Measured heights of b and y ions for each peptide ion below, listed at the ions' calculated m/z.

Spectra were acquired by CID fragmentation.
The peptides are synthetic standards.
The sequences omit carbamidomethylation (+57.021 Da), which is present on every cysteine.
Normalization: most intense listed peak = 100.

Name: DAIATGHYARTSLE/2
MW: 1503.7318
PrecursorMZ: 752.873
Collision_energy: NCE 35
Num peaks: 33
261.145 5 y2
300.155 20 b3
348.177 1 y3
371.193 10 b4
415.196 1 b8(2+)
449.224 4 y4
472.240 6 b5
488.746 21 y8(2+)
517.257 10 y9(2+)
528.765 17 b10(2+)
529.262 17 b6
567.781 35 y10(2+)
579.289 16 b11(2+)
603.299 78 y11(2+)
605.325 38 y5
622.805 85 b12(2+)
659.841 49 y12(2+)
666.321 36 b7
676.362 63 y6
679.347 66 b13(2+)
695.360 62 y13(2+)
829.384 31 b8
839.426 82 y7
900.421 20 b9
976.485 57 y8
1033.506 100 y9
1056.522 15 b10
1134.554 65 y10
1157.570 4 b11
1205.591 47 y11
1244.602 3 b12
1318.675 2 y12
1357.686 2 b13

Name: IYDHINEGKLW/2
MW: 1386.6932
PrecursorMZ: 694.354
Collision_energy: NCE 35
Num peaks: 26
205.097 3 y1
277.155 2 b2
318.181 13 y2
392.182 2 b3
430.237 1 y7(2+)
443.209 1 b7(2+)
446.276 2 y3
471.719 1 b8(2+)
498.767 10 y8(2+)
503.298 8 y4
529.241 9 b4
535.767 21 b9(2+)
556.280 13 y9(2+)
592.309 100 b10(2+)
632.340 5 y5
637.812 9 y10(2+)
642.325 18 b5
746.383 16 y6
756.367 7 b6
859.467 7 y7
885.410 14 b7
942.432 11 b8
996.526 6 y8
1070.526 30 b9
1111.553 5 y9
1183.611 6 b10

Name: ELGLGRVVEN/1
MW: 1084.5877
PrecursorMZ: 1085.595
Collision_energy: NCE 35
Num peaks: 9
460.240 1 y4
616.341 1 y5
626.362 15 b6
725.430 5 b7
786.447 2 y7
824.499 14 b8
843.468 8 y8
953.541 100 b9
956.552 52 y9

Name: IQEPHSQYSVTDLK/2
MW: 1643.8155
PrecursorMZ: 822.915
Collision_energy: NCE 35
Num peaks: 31
242.150 1 b2
260.197 13 y2
371.193 16 b3
375.224 3 y3
413.221 1 y7(2+)
468.245 2 b4
476.271 22 y4
477.251 1 y8(2+)
492.233 4 b8(2+)
575.340 10 y5
585.283 5 b10(2+)
589.296 25 y10(2+)
605.304 13 b5
637.822 71 y11(2+)
662.372 17 y6
692.336 15 b6
693.320 89 b12(2+)
702.344 26 y12(2+)
766.373 14 y13(2+)
825.435 3 y7
953.494 7 y8
983.458 16 b8
1040.526 44 y9
1070.490 6 b9
1169.559 11 b10
1177.585 7 y10
1270.606 12 b11
1274.638 100 y11
1385.633 46 b12
1403.680 20 y12
1498.717 13 b13

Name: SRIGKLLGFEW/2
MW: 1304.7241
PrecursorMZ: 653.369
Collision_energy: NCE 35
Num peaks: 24
205.097 14 y1
244.140 11 b2
328.216 1 b6(2+)
334.140 17 y2
357.224 5 b3
384.758 2 b7(2+)
413.269 2 b8(2+)
414.246 9 b4
475.261 2 y8(2+)
481.208 8 y3
486.803 9 b9(2+)
538.230 4 y4
542.341 80 b5
551.324 100 b10(2+)
655.425 2 b6
764.398 7 y6
768.509 67 b7
825.531 22 b8
892.493 2 y7
949.514 5 y8
972.599 43 b9
1062.598 9 y9
1101.641 13 b10
1218.699 1 y10

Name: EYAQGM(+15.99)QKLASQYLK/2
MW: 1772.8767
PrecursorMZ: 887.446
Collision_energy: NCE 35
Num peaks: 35
260.197 4 y2
293.113 5 b2
364.150 3 b3
423.260 29 y3
492.209 11 b4
533.255 10 b9(2+)
549.230 5 b5
551.319 8 y4
568.774 6 b10(2+)
612.290 1 b11(2+)
613.334 1 y10(2+)
638.351 63 y5
641.845 19 y11(2+)
676.319 16 b12(2+)
705.874 19 y12(2+)
709.388 100 y6
741.393 99 y13(2+)
757.851 18 b13(2+)
814.393 17 b14(2+)
822.472 84 y7
822.924 84 y14(2+)
824.324 21 b7
950.567 24 y8
952.419 15 b8
1065.503 32 b9
1078.625 17 y9
1136.541 32 b10
1223.573 7 b11
1225.661 7 y10
1282.682 41 y11
1351.631 9 b12
1410.741 4 y12
1481.778 5 y13
1514.694 16 b13
1627.778 11 b14

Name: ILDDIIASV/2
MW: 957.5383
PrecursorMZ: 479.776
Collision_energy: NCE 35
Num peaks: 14
205.118 29 y2
227.175 5 b2
276.155 42 y3
342.202 4 b3
389.239 50 y4
457.229 89 b4
502.324 2 y5
570.313 60 b5
617.350 1 y6
683.397 100 b6
732.377 6 y7
754.435 46 b7
841.467 30 b8
845.461 1 y8

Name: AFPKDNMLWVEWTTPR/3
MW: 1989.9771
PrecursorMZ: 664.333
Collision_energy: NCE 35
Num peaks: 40
187.113 1 y3(2+)
219.113 1 b2
272.172 20 y2
280.147 1 b5(2+)
316.166 1 b3
330.677 3 y5(2+)
337.169 1 b6(2+)
373.219 48 y3
402.689 2 b7(2+)
444.732 7 y7(2+)
459.231 6 b8(2+)
474.267 19 y4
537.772 8 y8(2+)
552.271 25 b9(2+)
559.287 6 b5
594.314 5 y9(2+)
601.805 44 b10(2+)
660.346 12 y5
666.326 1 b11(2+)
673.330 2 b6
716.856 4 y11(2+)
759.366 28 b12(2+)
774.369 1 y12(2+)
789.389 27 y6
804.371 8 b7
809.890 100 b13(2+)
838.417 1 y13(2+)
860.414 19 b14(2+)
886.943 10 y14(2+)
888.457 12 y7
908.940 2 b15(2+)
917.455 9 b8
960.477 1 y15(2+)
1074.537 7 y8
1103.534 5 b9
1187.621 1 y9
1202.603 3 b10
1331.645 2 b11
1432.704 1 y11
1517.725 1 b12

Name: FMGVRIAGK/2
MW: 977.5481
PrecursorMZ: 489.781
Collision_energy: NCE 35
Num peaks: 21
147.113 2 y1
204.134 10 y2
275.171 4 y3
279.116 9 b2
296.157 1 b5(2+)
322.216 1 y6(2+)
336.138 6 b3
350.727 16 y7(2+)
388.218 5 b7(2+)
388.255 5 y4
416.247 27 y8(2+)
416.729 27 b8(2+)
435.206 3 b4
544.357 12 y5
591.307 6 b5
643.425 4 y6
700.446 100 y7
704.391 19 b6
775.428 18 b7
831.487 11 y8
832.450 18 b8

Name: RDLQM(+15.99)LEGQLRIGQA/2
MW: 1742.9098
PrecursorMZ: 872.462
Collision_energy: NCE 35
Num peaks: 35
272.135 9 b2
275.135 1 y3
385.219 1 b3
388.219 1 y4
393.235 1 y7(2+)
480.234 1 b8(2+)
486.267 1 y9(2+)
513.278 5 b4
544.264 3 b9(2+)
544.320 3 y5
600.806 2 b10(2+)
616.327 2 y11(2+)
657.404 6 y6
660.313 2 b5
678.856 10 b11(2+)
735.398 4 b12(2+)
763.909 4 b13(2+)
773.397 9 b6
785.463 4 y7
794.412 2 y14(2+)
827.938 46 b14(2+)
842.484 100 y8
902.440 25 b7
959.461 1 b8
971.527 6 y9
1084.611 4 y10
1087.520 5 b9
1200.604 3 b10
1231.646 1 y11
1356.705 1 b11
1359.705 2 y12
1469.789 1 b12
1472.789 10 y13
1526.811 1 b13
1587.816 1 y14

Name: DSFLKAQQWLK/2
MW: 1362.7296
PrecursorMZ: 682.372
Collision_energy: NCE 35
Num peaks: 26
203.066 1 b2
260.197 5 y2
350.135 20 b3
351.700 1 y5(2+)
387.219 1 y6(2+)
446.276 13 y3
451.266 11 y7(2+)
459.738 1 b8(2+)
463.219 12 b4
507.808 19 y8(2+)
552.777 5 b9(2+)
574.335 11 y4
581.343 28 y9(2+)
591.314 2 b5
609.319 2 b10(2+)
624.859 99 y10(2+)
662.351 12 b6
702.393 19 y5
773.430 100 y6
790.409 8 b7
901.525 66 y7
918.468 13 b8
1014.609 16 y8
1104.547 12 b9
1161.678 2 y9
1217.631 14 b10

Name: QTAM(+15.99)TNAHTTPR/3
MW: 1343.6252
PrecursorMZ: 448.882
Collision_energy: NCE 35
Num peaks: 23
175.119 12 y1
187.113 8 y3(2+)
230.114 17 b2
272.172 22 y2
301.151 6 b3
306.167 18 y5(2+)
341.685 36 y6(2+)
373.219 43 y3
398.707 74 y7(2+)
448.186 2 b4
449.230 28 y8(2+)
474.267 24 y4
522.748 85 y9(2+)
537.238 19 b10(2+)
549.234 72 b5
558.267 100 y10(2+)
585.764 2 b11(2+)
608.791 29 y11(2+)
611.326 13 y5
663.277 8 b6
682.363 9 y6
734.314 5 b7
1073.468 2 b10